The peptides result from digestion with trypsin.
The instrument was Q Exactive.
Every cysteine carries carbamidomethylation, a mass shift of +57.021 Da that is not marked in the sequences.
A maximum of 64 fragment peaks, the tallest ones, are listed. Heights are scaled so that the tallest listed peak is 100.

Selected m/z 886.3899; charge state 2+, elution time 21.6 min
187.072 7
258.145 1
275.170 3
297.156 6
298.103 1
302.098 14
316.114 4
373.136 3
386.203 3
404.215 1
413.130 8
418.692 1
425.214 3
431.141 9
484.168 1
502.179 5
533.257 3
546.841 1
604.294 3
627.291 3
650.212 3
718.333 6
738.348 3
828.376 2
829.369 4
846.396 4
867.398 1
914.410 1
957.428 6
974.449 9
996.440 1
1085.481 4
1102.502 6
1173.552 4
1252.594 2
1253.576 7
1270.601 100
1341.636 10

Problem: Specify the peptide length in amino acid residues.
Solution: A total of 16 residues.

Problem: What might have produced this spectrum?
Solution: (+42.01)-SGEDAPAQQQNAEEQK
Assignment confidence: very high

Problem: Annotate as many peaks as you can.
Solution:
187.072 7 b2
258.145 1 y2-NH3
275.170 3 y2
297.156 6 int. PAQ
298.103 1 b3-H2O
302.098 14 int. GED
316.114 4 b3
373.136 3 int. GEDA
386.203 3 y3-H2O
404.215 1 y3
413.130 8 b4-H2O
418.692 1 n/a
425.214 3 int. PAQQ
431.141 9 b4
484.168 1 b5-H2O
502.179 5 b5
533.257 3 y4
546.841 1 n/a
604.294 3 y5
627.291 3 y11-NH3^2
650.212 3 n/a
718.333 6 y6
738.348 3 n/a
828.376 2 n/a
829.369 4 y7-NH3
846.396 4 y7
867.398 1 n/a
914.410 1 n/a
957.428 6 y8-NH3
974.449 9 y8
996.440 1 n/a
1085.481 4 y9-NH3
1102.502 6 n/a
1173.552 4 y10
1252.594 2 y11-H2O
1253.576 7 y11-NH3
1270.601 100 y11
1341.636 10 y12